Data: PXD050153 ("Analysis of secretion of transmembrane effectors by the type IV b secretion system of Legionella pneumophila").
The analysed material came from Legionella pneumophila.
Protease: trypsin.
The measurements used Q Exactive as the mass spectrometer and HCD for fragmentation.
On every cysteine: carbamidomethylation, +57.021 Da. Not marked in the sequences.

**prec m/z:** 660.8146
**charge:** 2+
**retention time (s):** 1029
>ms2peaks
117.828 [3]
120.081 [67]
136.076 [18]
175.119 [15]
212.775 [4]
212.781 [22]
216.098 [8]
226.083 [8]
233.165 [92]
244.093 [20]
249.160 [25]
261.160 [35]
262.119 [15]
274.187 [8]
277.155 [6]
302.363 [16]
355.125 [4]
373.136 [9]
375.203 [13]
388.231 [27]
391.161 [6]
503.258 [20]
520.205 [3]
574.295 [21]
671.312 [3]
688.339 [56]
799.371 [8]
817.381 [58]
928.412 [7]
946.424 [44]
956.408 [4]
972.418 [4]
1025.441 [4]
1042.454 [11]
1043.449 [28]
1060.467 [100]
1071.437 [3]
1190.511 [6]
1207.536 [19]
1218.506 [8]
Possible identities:
- IFNEENADNVR [0.99]
Modifications: none
Monoisotopic mass: 1319.6106 Da
Precursor mass error: +3.1 ppm
Share of listed intensity explained: 86%
Bonds covered: 10 of 10
Termini: one end was not made by the enzyme
Residues whose order the peaks leave open: none
Peak annotations: {"120.081": "immonium F", "175.119": "y1", "216.098": "int NE-CO", "226.083": "int NE-H2O", "233.165": "a2", "244.093": "int NE", "261.160": "b2", "262.119": "int FN", "274.187": "y2", "355.125": "int NEE-H2O", "373.136": "int NEE", "375.203": "b3", "388.231": "y3", "391.161": "int FNE", "503.258": "y4", "520.205": "int FNEE", "574.295": "y5", "671.312": "y6-NH3", "688.339": "y6", "799.371": "y7-H2O", "817.381": "y7", "928.412": "y8-H2O", "946.424": "y8", "1042.454": "y9-H2O", "1043.449": "y9-NH3", "1060.467": "y9", "1190.511": "y10-NH3", "1207.536": "y10"}